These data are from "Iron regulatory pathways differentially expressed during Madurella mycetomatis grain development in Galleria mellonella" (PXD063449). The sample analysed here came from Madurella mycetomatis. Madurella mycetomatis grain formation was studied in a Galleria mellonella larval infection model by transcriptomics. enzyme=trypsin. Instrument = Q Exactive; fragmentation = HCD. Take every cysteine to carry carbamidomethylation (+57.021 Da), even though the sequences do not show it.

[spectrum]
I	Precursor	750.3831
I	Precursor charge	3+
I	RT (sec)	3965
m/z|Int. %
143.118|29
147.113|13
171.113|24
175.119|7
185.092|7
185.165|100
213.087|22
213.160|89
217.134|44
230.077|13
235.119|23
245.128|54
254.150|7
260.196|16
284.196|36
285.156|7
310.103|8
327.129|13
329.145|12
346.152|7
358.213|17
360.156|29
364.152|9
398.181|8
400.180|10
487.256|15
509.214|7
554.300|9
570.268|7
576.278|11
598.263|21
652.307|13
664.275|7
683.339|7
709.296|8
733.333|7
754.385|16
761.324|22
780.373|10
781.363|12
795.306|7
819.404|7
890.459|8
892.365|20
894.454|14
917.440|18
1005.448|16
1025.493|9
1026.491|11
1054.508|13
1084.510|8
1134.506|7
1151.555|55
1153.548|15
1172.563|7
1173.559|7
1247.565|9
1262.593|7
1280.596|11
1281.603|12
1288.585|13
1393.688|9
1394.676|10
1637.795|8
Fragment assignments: y1 at 147.113 | a2 at 185.165 | b2 at 213.160 | y2 at 260.196 | b3 at 284.196 | internal-AVN at 285.156 | internal-NDP at 327.129 | internal-VND at 329.145 | internal-PFI at 358.213 | internal-DPF at 360.156 | internal-YAE at 364.152 | internal-PHY at 398.181 | internal-AVND at 400.180 | internal-PFIE at 487.256 | y4 at 554.300 | y9(2+) at 576.278 | internal-PHYAE at 598.263 | y5 at 683.339 | y6 at 754.385 | internal-PHYAEY at 761.324 | y13(2+) at 819.404 | y7 at 917.440 | y8 at 1054.508 | y9 at 1151.555 | y10-H2O at 1262.593 | y10 at 1280.596 | y10 13C at 1281.603 | y11 at 1393.688 | y13 at 1637.795
Ranking:
#1 IVAVNDPFIEPHYAEYMLK - 0.99
Formula: C106H157N23O29S
Calculated mass: 2248.1238 Da
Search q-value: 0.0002
Measured neutral mass: 2248.127 Da
Order taken from the database: I1-V2, V4-D6, P7-F8, Y16-M17